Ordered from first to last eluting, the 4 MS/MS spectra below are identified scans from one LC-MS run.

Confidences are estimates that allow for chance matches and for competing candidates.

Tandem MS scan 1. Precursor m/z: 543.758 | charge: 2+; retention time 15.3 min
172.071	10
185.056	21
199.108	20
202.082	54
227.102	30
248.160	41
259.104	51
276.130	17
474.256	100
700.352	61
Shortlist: {"SNGQPEPETK": "99%"}
Calculated mass: 1085.4989 Da
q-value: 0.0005
Order not fixed by the main ion series: S1-N2, P5-E6, P7-E8, T9-K10
Marked peaks:
- y(2), 248.160
- y(4), 474.256
- y(6), 700.352
- b(2), 202.082
- b(3), 259.104
- b(2)-NH3, 185.056
- int(NG), 172.071
- int(PE-CO), 199.108
- int(PE), 227.102

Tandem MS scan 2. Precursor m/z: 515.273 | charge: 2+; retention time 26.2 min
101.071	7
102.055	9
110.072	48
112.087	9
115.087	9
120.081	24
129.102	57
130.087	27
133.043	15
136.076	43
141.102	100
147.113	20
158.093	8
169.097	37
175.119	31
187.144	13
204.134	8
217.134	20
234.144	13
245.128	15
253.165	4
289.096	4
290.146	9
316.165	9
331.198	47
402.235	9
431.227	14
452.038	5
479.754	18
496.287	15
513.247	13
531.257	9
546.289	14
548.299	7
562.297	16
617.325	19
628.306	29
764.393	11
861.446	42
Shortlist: {"APPFAGSAPSK": "99%"}
Calculated mass: 1028.5291 Da
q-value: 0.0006
From protein: Alpha-1-B glycoprotein (A1BG, F6VJR6)
Order not fixed by the main ion series: G6-S7
Marked peaks:
- y(1), 147.113
- y(2), 234.144
- y(3), 331.198
- y(4), 402.235
- y(6), 546.289
- y(7), 617.325
- y(8), 764.393
- y(9), 861.446
- y(9) 2+, 431.227
- y(10) 2+, 479.754
- b(2), 169.097
- b(7), 628.306
- y(1)-H2O, 129.102
- y(1)-NH3, 130.087
- a(2), 141.102
- int(PF-CO), 217.134
- int(PF), 245.128
- int(PFA), 316.165
- int(PFAGSA), 531.257
- Imm-F, 120.081

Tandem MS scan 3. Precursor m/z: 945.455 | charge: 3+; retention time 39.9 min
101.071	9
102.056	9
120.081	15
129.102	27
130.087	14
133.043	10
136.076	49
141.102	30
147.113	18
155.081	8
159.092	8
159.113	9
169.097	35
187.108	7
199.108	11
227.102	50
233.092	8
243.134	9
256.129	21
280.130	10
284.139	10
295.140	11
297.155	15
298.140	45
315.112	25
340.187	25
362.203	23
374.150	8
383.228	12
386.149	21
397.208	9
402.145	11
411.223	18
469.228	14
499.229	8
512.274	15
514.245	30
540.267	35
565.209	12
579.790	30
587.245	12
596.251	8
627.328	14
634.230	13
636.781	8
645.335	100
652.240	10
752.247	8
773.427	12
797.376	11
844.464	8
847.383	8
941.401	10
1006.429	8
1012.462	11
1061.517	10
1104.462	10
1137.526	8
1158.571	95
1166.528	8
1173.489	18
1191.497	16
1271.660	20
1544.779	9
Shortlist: {"APELEPSGC(cam)YSVSSVLPGC(cam)AKPWSQK": "98%"}
Calculated mass: 2833.3415 Da
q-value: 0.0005
Order not fixed by the main ion series: A1-P2, P6-C9, S13-V15, G18-C19, P22-W23, S24-Q25
Marked peaks:
- y(1), 147.113
- y(3), 362.203
- y(5), 645.335
- y(6), 773.427
- y(7), 844.464
- y(9), 1061.517
- y(10), 1158.571
- y(10) 2+, 579.790
- y(11), 1271.660
- y(14), 1544.779
- b(2), 169.097
- b(3), 298.140
- b(4), 411.223
- b(5), 540.267
- b(9), 941.401
- b(10), 1104.462
- b(11), 1191.497
- y(1)-H2O, 129.102
- y(1)-NH3, 130.087
- y(5)-H2O, 627.328
- b(3)-H2O, 280.130
- b(11)-H2O, 1173.489
- a(2), 141.102
- a(4), 383.228
- a(5), 512.274
- int(PG), 155.081
- int(SV-CO), 159.113
- int(SV), 187.108
- int(PE-CO), 199.108
- int(PE), 227.102
- int(EL), 243.134
- int(PW), 284.139
- int(PGC(cam)), 315.112
- int(PEL), 340.187
- int(PGC(cam)A), 386.149
- int(PSGC(cam)), 402.145
- int(PELE), 469.228
- int(PWSQ), 499.229
- int(PGC(cam)AK), 514.245
- int(PSGC(cam)Y), 565.209
- int(PSGC(cam)YS), 652.240
- Imm-Q, 101.071
- Imm-E, 102.056
- Imm-C(cam), 133.043
- Imm-Y, 136.076
- Imm-W, 159.092

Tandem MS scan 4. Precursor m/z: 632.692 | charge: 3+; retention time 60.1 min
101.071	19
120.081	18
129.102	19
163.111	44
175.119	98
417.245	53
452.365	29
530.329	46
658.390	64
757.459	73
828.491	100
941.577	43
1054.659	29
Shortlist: {"GGTNINDAVLLAVQLLER": "90%"}
Calculated mass: 1895.0476 Da
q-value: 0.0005
From protein: Inter-alpha-trypsin inhibitor heavy chain 4 (ITIH4, A0A3Q2H3F6)
Order not fixed by the main ion series: G1-V9, L16-E17
Marked peaks:
- y(1), 175.119
- y(3), 417.245
- y(4), 530.329
- y(5), 658.390
- y(6), 757.459
- y(7), 828.491
- y(8), 941.577
- y(9), 1054.659
- Imm-Q, 101.071

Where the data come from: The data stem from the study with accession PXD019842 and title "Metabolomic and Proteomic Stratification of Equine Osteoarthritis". The biological material was derived from Equus caballus. Conditions of this sample: material: synovial fluid; extract: native (no depletion). Protease used: trypsin. For these measurements the instrument was Q Exactive.